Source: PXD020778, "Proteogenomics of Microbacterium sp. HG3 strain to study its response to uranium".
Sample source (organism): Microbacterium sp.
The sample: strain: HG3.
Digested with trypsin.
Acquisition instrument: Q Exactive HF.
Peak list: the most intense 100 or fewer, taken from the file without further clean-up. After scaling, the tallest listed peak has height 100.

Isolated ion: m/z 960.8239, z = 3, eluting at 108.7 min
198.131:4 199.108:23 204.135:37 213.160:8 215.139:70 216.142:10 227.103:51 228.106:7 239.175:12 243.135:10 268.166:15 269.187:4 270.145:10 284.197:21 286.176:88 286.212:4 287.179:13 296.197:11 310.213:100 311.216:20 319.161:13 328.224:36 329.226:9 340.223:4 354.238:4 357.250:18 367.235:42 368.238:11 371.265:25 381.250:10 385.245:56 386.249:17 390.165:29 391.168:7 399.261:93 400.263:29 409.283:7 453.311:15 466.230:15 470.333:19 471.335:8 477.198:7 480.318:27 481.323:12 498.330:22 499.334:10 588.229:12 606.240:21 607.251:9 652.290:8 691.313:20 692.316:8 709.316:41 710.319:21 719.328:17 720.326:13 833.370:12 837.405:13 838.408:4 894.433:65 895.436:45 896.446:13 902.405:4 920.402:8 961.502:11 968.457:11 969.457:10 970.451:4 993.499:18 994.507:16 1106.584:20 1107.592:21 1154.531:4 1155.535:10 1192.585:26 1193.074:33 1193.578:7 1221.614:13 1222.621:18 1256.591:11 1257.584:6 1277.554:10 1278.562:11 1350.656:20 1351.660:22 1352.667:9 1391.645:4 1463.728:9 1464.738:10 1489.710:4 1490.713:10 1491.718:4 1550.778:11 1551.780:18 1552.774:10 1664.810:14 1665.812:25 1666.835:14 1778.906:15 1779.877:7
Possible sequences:
1. LTLAVPEYSELNSIEDLVGKGGEFDGK	0.99
Mods: none | Calculated monoisotopic mass: 2879.4440 Da | Error: +2.0 ppm | Bond coverage: 18 of 26 | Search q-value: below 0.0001 | Measured neutral mass: 2879.450 Da | Residues the ladder does not order: L1-T2, P6-L11, G22-E23, G26-K27
Fragment assignments: 199.108 PE-CO internal | 204.135 y2 | 213.160 LV internal | 215.139 b2 | 216.142 b2 M+1 | 227.103 PE internal | 228.106 PE internal M+1 | 243.135 EL internal | 268.166 AVP internal | 284.197 LAV internal | 286.176 TLA internal | 287.179 TLA internal M+1 | 310.213 b3-H2O | 311.216 b3-H2O M+1 | 319.161 y3 | 328.224 b3 | 329.226 b3 M+1 | 371.265 a4 | 381.250 b4-H2O | 385.245 TLAV internal | 386.249 TLAV internal M+1 | 390.165 PEY internal | 391.168 PEY internal M+1 | 399.261 b4 | 400.263 b4 M+1 | 466.230 y4 | 470.333 a5 | 471.335 a5 M+1 | 477.198 PEYS internal | 480.318 b5-H2O | 481.323 b5-H2O M+1 | 498.330 b5 | 499.334 b5 M+1 | 606.240 PEYSE internal | 652.290 y6 | 709.316 y7 | 710.319 y7 M+1 | 719.328 PEYSEL internal | 720.326 PEYSEL internal M+1 | 837.405 y8 | 838.408 y8 M+1 | 894.433 y9 | 895.436 y9 M+1 | 896.446 y9 M+2 | 993.499 y10 | 994.507 y10 M+1 | 1106.584 y11 | 1107.592 y11 M+1 | 1221.614 y12 | 1222.621 y12 M+1 | 1350.656 y13 | 1351.660 y13 M+1 | 1352.667 y13 M+2 | 1463.728 y14 | 1464.738 y14 M+1 | 1550.778 y15 | 1551.780 y15 M+1 | 1552.774 y15 M+2 | 1664.810 y16 | 1665.812 y16 M+1